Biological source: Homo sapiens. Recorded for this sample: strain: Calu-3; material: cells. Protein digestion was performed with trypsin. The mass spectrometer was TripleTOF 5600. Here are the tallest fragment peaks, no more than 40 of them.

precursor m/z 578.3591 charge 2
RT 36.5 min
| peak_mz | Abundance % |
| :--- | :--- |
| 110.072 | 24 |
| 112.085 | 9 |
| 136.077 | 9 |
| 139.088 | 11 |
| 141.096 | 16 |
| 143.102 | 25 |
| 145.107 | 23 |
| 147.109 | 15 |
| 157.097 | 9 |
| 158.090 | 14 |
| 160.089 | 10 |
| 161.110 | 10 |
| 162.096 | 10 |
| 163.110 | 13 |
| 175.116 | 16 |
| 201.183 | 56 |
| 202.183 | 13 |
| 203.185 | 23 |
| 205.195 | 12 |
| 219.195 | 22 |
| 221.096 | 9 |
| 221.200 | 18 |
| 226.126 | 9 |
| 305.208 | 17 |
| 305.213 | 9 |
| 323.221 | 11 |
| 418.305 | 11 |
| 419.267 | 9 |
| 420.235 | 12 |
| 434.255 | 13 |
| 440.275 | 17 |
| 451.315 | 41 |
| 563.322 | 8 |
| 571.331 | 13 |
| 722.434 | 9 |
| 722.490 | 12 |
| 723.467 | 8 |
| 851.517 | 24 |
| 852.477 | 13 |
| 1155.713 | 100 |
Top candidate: (itraq8)-EHLLLAR (90%)
Modifications: an iTRAQ 8-plex tag on the N-terminus
Monoisotopic mass: 1154.7078 Da
Error: -3.6 ppm
Backbone bonds with an ion: 2 of 6
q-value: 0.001
Precursor neutral mass: 1154.704 Da
Order not fixed by the main ion series: H2-A6
What each peak is: 110.07 = immonium H, 112.09 = immonium R-NH3, 158.09 = y1-NH3+, 175.12 = y1+, 305.21 = whole tag, 434.26 = b1+, 1155.71 = prec+